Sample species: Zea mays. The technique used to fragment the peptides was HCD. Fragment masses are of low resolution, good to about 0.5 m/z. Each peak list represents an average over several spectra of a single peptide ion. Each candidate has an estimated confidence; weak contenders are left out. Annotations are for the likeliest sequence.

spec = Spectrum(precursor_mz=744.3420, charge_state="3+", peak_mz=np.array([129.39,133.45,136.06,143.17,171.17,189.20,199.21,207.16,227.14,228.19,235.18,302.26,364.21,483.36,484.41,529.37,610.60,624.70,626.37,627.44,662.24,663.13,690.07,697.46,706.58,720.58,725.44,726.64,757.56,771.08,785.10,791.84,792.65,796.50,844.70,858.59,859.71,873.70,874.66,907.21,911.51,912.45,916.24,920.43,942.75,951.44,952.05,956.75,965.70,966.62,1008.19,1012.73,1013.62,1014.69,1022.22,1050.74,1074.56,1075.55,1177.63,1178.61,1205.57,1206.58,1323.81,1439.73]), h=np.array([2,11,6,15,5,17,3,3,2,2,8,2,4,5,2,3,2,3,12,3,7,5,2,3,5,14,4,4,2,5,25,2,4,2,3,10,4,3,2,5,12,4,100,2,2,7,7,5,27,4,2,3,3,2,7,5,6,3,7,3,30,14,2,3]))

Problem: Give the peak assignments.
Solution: y_2 +GL 189.20; y_3 +L 302.26; y_7 792.65; b_3 +YYR 483.36; b_6 +PSE 796.50; b_7 +D 911.51; b_8 +Y 1074.56; b_9 +M 1205.57; b_11 +PH 1439.73; b_11²⁺ 720.58; b_12²⁺ +E 785.10; b_13²⁺ +F 858.59; b_14²⁺ +D 916.24; b_15²⁺ +V 965.70; b_16²⁺ +L 1022.22; b_17²⁺ +G 1050.74; y_2-H2O 171.17; b_7 M+1 912.45; b_8 M+1 1075.55; b_9 M+1 1206.58

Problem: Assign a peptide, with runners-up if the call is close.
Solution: YYRPSEDYMPHEFDVLGL
Match probability: 0.99

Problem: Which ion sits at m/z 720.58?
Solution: The ion b_11²⁺ gives the peak at m/z 720.58; it corresponds to the first 11 residues (YYRPSEDYMPH), charge 2+.

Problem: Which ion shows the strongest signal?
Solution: Assignment for m/z 916.24: b_14²⁺, i.e. the first 14 residues (YYRPSEDYMPHEFD), charge 2+.

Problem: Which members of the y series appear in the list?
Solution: y2, y3 and y7.

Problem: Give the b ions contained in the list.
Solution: b3, b6, b7, b8, b9, b11, b12, b13, b14, b15, b16 and b17.